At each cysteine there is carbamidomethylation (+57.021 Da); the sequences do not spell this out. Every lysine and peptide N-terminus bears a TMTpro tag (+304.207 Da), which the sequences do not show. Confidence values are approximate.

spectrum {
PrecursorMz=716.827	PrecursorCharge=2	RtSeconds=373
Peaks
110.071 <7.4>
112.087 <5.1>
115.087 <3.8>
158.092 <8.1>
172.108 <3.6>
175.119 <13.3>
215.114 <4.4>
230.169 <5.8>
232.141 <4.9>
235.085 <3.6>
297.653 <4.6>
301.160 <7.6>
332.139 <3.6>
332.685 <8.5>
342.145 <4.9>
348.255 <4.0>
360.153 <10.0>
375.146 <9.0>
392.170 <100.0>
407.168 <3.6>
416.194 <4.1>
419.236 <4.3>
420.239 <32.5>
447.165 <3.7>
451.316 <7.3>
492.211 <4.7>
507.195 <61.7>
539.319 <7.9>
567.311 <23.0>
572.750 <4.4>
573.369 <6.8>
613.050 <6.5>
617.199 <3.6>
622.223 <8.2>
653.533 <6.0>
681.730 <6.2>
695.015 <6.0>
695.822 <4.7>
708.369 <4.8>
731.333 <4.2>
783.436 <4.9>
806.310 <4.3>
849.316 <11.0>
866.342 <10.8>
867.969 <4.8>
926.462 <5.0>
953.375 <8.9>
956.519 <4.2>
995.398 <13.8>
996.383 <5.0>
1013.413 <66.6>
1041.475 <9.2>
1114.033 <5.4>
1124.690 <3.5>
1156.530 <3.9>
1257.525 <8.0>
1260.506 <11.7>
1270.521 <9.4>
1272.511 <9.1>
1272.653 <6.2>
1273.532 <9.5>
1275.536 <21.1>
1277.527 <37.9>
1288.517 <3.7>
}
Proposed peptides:
  DFPFDDCGR (firm, 99%)
Matched intensity: 58%
Backbone bonds with an ion: 7 of 8
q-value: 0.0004
Observed mass: 1431.639 Da
Order not shown by the fragments: P3-F4
Annotation:
- immonium R-NH3, 112.087
- y1-NH3, 158.092
- y1, 175.119
- y2-NH3, 215.114
- y2, 232.141
- PFD internal, 360.153
- y3-NH3, 375.146
- y3, 392.170
- b1, 420.239
- y4, 507.195
- a2, 539.319
- b2, 567.311
- y5, 622.223
- y7-NH3, 849.316
- y7, 866.342
- b5, 926.462
- y8-H2O, 995.398
- y8-NH3, 996.383
- y8, 1013.413
- b6, 1041.475

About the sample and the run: In terms of species, the sample is from Homo sapiens. Urea lysis, LysC/trypsin digestion, HLB desalting, TMT labelling with a pooled internal standard per batch, high-pH reversed-phase offline fractionation, nano C18 180-min gradient, data-dependent HCD MS/MS on Orbitrap Astral. Sample conditions: run type: fraction series; material: spinal cord tissue; extract: high-pH reversed-phase peptide fraction; fraction: 49. Protease used: trypsin. Setup: Orbitrap Astral, HCD.